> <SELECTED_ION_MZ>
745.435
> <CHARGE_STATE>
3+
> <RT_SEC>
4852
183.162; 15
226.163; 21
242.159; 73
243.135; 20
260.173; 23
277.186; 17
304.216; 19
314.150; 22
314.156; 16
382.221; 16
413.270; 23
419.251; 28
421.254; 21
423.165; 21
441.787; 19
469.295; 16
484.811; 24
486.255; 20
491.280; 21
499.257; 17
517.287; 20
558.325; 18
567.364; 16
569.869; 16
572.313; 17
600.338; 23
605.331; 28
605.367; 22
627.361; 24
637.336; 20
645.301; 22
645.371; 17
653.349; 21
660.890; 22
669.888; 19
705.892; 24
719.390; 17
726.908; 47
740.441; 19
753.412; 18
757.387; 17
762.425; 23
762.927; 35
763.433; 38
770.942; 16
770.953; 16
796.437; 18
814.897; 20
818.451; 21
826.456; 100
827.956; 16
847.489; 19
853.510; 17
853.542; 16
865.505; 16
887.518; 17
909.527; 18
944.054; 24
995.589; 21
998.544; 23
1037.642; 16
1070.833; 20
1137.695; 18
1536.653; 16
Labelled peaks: 499.257 is b4, 627.361 is b5 +K, 740.441 is b6 +I, 853.510 is b7 +I, 995.589 is b9 +AA, 605.367 is b11²⁺ +TI, 669.888 is b12²⁺ +E, 726.908 is b13²⁺ +N, 762.425 is b14²⁺ +A, 826.456 is b15²⁺ +Q, 243.135 is y2-NH3, 469.295 is y4-NH3, 660.890 is b12-H2O²⁺, 753.412 is b14-H2O²⁺, 762.927 is b14²⁺ iso1, 763.433 is b14²⁺ iso2
Interpretation: DLRNKIIAATIENAQPILQI (99%)
Monoisotopic mass: 2233.2794 Da; Matched intensity: 32%; Bond coverage: 10 of 19; Precursor neutral mass: 2233.283 Da

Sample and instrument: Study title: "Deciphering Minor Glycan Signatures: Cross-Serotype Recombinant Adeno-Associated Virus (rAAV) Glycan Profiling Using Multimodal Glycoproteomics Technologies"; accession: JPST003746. The sample: organism: adeno-associated virus (recombinant vector); strain: AAV serotype 5; material: purified recombinant AAV vector preparation. The protease here was Asp-N. For these measurements the instrument was timsTOF fleX MALDI-2.